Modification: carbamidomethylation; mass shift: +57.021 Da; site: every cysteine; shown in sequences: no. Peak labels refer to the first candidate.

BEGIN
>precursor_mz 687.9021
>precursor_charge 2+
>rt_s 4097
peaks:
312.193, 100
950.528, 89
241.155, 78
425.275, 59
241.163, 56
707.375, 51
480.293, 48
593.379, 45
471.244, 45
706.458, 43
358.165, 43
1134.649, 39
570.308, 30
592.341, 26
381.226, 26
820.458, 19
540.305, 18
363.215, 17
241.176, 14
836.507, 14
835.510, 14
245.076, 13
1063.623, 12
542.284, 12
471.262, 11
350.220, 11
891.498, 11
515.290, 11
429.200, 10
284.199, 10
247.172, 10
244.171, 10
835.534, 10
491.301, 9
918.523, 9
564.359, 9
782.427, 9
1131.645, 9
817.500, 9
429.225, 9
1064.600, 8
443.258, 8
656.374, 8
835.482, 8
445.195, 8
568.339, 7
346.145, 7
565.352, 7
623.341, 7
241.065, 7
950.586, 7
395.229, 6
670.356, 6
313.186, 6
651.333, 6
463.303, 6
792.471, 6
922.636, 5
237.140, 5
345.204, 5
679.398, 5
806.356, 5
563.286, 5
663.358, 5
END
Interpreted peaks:
312.19: b3
950.53: y8
241.16: b2
425.28: b4
480.29: y4
593.38: y5
471.24: int. IDEI
706.46: y6
358.17: int. IDE
1134.65: y10
381.23: y3
540.31: b5
363.22: y3-H2O
836.51: y7 M+1
835.51: y7
245.08: int. DE
1063.62: y9
350.22: int. IVH
429.20: int. AIDE
284.20: a3
782.43: b7
1131.65: b10
817.50: y7-H2O
651.33: b6-H2O
463.30: int. IIVH
679.40: parent-NH3^2
ID: [Formyl]-IVAIDEIIVHPK
P(correct): 0.85
Other contenders: something else [0.15]
PTMs: formylation on the N-terminus
Formula: C64H107N15O18
Share of listed intensity explained: 64%
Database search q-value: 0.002
Order taken from the database: I1-V2, P11-K12

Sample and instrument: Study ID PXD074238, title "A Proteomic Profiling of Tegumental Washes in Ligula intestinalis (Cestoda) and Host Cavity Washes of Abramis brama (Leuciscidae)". Recorded for this sample: extract: PBS wash with protease inhibitors. Proteins were subjected to digestion with trypsin. The instrument was timsTOF Pro.